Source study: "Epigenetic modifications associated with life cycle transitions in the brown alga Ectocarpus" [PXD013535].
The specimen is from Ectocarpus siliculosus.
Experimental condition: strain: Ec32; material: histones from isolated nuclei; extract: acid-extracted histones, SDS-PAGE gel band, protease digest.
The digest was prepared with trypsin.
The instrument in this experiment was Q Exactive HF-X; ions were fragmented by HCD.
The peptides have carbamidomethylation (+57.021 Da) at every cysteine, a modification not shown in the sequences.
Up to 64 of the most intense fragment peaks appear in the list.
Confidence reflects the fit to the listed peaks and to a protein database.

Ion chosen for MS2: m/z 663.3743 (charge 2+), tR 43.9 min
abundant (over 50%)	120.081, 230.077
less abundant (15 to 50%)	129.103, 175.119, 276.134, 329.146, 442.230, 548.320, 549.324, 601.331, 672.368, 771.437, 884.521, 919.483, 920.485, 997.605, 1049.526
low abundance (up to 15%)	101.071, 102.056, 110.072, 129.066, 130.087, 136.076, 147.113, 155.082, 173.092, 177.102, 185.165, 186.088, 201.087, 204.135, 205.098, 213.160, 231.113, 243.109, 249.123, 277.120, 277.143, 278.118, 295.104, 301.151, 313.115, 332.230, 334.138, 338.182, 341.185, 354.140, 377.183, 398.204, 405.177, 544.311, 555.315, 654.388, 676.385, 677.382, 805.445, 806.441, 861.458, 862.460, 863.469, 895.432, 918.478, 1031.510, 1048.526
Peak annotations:
y1 147.113
y2 204.135
y3 332.230
y5 544.311
y6 601.331
y7 672.368
y8 771.437
y9 884.521
y10 997.605
b2 230.077
b3 329.146
b4 442.230
b5 555.315
b6 654.388
y1-H2O 129.103
y1-NH3 130.087
b9-NH3 862.460
a3 301.151
internal PDK 341.185
internal GPDK 398.204
b9-NH3 M+1 863.469
ID: DNVLLVAGPDKGK, 0.99
Modifications: none
Theoretical neutral mass: 1324.7351 Da
Share of listed intensity explained: 39%
Backbone bonds with an ion: 10 of 12
Protein match: Uncharacterized protein (Esi_0144_0067, D7FKJ3)
Precursor neutral mass: 1324.734 Da
Residues the ladder does not order: D1-N2, P9-D10
Another precursor seems to contribute: AGFEGGQQPLYR (2+, m/z 661.83): b2 129.066, y1 175.119, b3 276.134, y2 338.182, b4 405.177, y4 548.320, y7 861.458, y8 918.478